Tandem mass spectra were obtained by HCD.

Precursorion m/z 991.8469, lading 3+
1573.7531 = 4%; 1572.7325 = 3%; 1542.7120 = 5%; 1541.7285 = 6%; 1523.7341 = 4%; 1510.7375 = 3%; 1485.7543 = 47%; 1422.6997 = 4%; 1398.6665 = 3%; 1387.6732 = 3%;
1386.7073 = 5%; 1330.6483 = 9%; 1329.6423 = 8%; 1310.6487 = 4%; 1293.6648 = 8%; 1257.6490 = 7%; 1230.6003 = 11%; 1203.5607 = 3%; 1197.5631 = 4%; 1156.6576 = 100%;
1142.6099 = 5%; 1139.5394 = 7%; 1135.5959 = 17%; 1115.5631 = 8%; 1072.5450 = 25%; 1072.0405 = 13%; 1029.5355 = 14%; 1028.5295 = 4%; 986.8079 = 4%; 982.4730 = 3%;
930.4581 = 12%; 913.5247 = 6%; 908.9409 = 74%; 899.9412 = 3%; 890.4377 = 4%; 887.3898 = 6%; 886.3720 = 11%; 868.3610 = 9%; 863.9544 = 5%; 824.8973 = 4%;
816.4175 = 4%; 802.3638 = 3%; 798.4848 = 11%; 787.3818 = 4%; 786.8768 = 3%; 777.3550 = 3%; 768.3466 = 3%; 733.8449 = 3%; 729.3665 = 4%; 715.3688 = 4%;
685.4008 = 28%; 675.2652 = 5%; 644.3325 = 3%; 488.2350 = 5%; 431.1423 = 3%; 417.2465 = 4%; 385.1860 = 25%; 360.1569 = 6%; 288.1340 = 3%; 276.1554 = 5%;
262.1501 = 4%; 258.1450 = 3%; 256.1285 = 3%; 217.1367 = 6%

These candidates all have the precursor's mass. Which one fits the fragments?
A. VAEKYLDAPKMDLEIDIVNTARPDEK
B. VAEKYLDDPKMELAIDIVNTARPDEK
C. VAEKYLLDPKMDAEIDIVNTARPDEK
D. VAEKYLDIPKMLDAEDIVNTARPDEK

D fits best.

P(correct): 99%
Peaks accounted for: 258.1450 -> y2-H2O, 276.1554 -> y2, 360.1569 -> internal-MLD, 431.1423 -> internal-DAED, 488.2350 -> y4, 644.3325 -> y5, 715.3688 -> y6, 729.3665 -> y13++, 786.8768 -> y14++, 787.3818 -> y14++ iso1, 816.4175 -> y7, 899.9412 -> y16-H2O++, 908.9409 -> y16++, 930.4581 -> y8, 1029.5355 -> y9, 1142.6099 -> y10, 1257.6490 -> y11, 1386.7073 -> y12, 1572.7325 -> y14